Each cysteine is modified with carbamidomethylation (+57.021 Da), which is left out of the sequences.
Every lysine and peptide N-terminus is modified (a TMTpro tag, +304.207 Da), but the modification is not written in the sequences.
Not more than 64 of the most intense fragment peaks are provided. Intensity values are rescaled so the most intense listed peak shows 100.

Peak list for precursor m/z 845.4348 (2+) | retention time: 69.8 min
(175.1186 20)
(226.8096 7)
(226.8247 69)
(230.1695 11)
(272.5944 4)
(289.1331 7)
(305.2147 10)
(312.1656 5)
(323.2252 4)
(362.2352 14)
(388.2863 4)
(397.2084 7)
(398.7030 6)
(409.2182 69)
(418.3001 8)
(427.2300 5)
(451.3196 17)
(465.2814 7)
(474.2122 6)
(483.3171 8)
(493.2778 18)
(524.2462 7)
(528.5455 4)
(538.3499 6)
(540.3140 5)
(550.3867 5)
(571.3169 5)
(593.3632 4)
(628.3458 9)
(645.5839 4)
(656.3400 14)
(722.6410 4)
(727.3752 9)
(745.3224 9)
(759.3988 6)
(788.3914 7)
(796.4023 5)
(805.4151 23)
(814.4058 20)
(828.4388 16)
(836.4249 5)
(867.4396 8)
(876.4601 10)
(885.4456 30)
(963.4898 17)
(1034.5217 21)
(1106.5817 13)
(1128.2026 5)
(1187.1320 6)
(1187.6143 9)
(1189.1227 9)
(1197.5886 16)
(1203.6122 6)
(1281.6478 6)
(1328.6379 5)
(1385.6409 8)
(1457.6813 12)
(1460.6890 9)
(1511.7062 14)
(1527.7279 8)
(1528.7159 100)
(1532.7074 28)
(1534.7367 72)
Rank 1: GMYASAPALDFSR
ID confidence: almost certain, 99%
Modified residues: only the fixed ones
Elemental formula: C69[13C]7H117N17[15N]2O22S
Calculated mass: 1688.8517 Da
Mass error: +2.0 ppm
Share of listed intensity explained: 40%
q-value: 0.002
Measured neutral mass: 1688.855 Da
Specificity: one end was not made by the enzyme
Assigned peaks: 175.1186 (y1+), 305.2147 (cleaved tag), 362.2352 (b1+), 397.2084 (internal PALD), 409.2182 (y3+), 465.2814 (a2+), 493.2778 (b2+), 524.2462 (y4+), 628.3458 (a3+), 656.3400 (b3+), 727.3752 (b4+), 788.3914 (y7-NH3+), 796.4023 (b5-H2O+), 805.4151 (y7+), 814.4058 (b5+), 836.4249 (prec-H2O++), 867.4396 (b6-H2O+), 876.4601 (y8+), 885.4456 (b6+), 963.4898 (y9+), 1034.5217 (y10+), 1197.5886 (y11+), 1281.6478 (b10+), 1328.6379 (y12+)

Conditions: Proteolytic enzyme: trypsin. The mass spectrometer used for acquisition was Orbitrap Fusion Lumos.